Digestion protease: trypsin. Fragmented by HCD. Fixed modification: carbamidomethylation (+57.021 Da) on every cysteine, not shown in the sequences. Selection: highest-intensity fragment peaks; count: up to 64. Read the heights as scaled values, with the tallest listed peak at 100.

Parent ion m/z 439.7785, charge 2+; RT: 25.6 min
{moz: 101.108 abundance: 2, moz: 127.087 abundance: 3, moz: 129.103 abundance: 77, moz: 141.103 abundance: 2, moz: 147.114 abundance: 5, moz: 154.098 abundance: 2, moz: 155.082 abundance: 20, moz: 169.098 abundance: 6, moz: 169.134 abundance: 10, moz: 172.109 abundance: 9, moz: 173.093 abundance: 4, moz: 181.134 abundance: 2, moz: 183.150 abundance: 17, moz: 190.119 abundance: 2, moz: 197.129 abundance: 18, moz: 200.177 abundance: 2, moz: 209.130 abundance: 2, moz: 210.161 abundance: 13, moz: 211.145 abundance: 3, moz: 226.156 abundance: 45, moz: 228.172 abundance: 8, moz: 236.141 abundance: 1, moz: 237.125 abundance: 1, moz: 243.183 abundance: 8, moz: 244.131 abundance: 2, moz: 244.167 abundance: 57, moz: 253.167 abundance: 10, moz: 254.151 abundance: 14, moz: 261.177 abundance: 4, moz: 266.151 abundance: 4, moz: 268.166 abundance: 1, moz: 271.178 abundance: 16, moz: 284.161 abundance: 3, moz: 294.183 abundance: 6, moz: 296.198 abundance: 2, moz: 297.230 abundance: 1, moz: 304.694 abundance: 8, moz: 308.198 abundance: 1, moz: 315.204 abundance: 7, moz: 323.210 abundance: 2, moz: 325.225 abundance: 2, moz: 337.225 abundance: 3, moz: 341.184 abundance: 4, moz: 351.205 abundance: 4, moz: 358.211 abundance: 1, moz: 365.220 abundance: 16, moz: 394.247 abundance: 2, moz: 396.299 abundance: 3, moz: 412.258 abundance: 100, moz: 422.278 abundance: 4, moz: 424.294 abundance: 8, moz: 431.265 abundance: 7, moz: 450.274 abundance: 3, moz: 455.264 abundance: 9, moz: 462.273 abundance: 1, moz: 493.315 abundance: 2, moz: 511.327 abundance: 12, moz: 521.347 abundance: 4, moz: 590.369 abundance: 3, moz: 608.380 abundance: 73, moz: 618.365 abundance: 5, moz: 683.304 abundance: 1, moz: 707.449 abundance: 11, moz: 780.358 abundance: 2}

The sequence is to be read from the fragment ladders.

The precursor ion (m/z 439.7785, charge 2+) has a neutral mass of 877.542 Da.

In the y series, reading runs from the C-terminus and begins at water plus a proton (19.018):
y1 147.114: +128.096 = K
y2 244.167: +97.053 = P
y3 315.204: +71.037 = A
y4 412.258: +97.054 = P
y5 511.327: +99.069 = V
y6 608.380: +97.053 = P
y7 707.449: +99.069 = V
Gap between the last y ion and the whole peptide (MH+): 171.10 = K with the terminal +43.01

b series, N-terminal residue first, counted from a proton (1.007):
b1 172.109: +171.102 = K with the terminal +43.01
b2 271.178: +99.069 = V

The peptide matched here is (+43.01)-KVPVPAPK; its mass is calculated as 877.539 Da.

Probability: 99%
Interpreted peaks: 101.108 = Imm-K; 129.103 = y1-H2O; 141.103 = internal PA-CO; 147.114 = y1; 169.098 = internal PA; 169.134 = internal VP-CO; 172.109 = b1; 197.129 = internal VP; 226.156 = y2-H2O; 243.183 = a2; 244.167 = y2; 253.167 = b2-H2O; 254.151 = b2-NH3; 266.151 = internal PAP; 268.166 = internal VPA; 271.178 = b2; 294.183 = internal PVP; 296.198 = internal VPV; 304.694 = y6++; 315.204 = y3; 351.205 = b3-NH3; 358.211 = b7-NH3++; 365.220 = internal PVPA; 394.247 = y4-H2O; 412.258 = y4; 431.265 = precursor-NH3++; 450.274 = b4-NH3; 462.273 = internal PVPAP; 511.327 = y5; 608.380 = y6; 618.365 = b6-NH3; 707.449 = y7